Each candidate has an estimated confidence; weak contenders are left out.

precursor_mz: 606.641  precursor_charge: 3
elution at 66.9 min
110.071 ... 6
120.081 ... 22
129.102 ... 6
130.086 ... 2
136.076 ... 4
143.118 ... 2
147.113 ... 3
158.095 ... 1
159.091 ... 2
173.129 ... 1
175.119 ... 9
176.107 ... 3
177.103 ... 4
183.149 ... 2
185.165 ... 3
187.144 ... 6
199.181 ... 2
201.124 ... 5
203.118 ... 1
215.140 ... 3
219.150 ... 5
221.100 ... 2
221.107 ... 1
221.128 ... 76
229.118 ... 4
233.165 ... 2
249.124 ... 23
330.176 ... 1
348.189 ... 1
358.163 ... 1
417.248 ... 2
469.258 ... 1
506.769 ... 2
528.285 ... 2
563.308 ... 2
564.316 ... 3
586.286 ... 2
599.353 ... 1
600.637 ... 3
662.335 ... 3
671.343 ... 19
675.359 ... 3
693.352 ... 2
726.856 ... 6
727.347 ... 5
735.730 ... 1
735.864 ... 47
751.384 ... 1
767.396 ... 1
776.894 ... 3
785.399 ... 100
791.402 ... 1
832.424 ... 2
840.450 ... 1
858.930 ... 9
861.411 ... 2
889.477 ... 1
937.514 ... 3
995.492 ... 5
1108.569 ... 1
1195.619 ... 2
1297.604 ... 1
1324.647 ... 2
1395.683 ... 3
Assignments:
175.12	y1 +R
417.25	y3 +LE
564.32	y4 +F
693.35	y5 +E
506.77	y7²⁺ +YR
563.31	y8²⁺ +I
671.34	y10²⁺ +ES
735.86	y11²⁺ +E
785.40	y12²⁺ +V
858.93	y13²⁺ +F
249.12	b2 +TF
348.19	b3 +V
158.10	y1-NH3
675.36	y5-H2O
832.42	y6-NH3
995.49	y7-NH3
1108.57	y8-NH3
1195.62	y9-NH3
1324.65	y10-NH3
662.34	y10-H2O²⁺
726.86	y11-H2O²⁺
727.35	y11-NH3²⁺
776.89	y12-NH3²⁺
330.18	b3-H2O
221.13	a2
600.64	p-H2O³⁺
173.13	int. SI-CO
201.12	int. SI
229.12	int. VE
358.16	int. VEE
120.08	F immonium
136.08	Y immonium
Peptide: TFVEESIYREFLER [0.99]
Mods: none
Formula: C83H124N20O26
Calculated mass: 1816.8996 Da
Share of listed intensity explained: 82%
Backbone bonds with an ion: 10 of 13
Protein match: Aldehyde dehydrogenase X, mitochondrial (Aldh1b1, Q9CZS1)
Protein positions: 327-340
Order taken from the database: E5-S6, Y8-R9, L12-E13

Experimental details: Species in the dataset: Homo sapiens and Mus musculus. Recorded for this sample: strain: C57BL/6; material: cerebellum; genotype: wild type; extract: whole tissue lysate (8 M urea); method: Orbitrap Exploris 480. Proteins were cut into peptides with trypsin. Fragmentation type: HCD.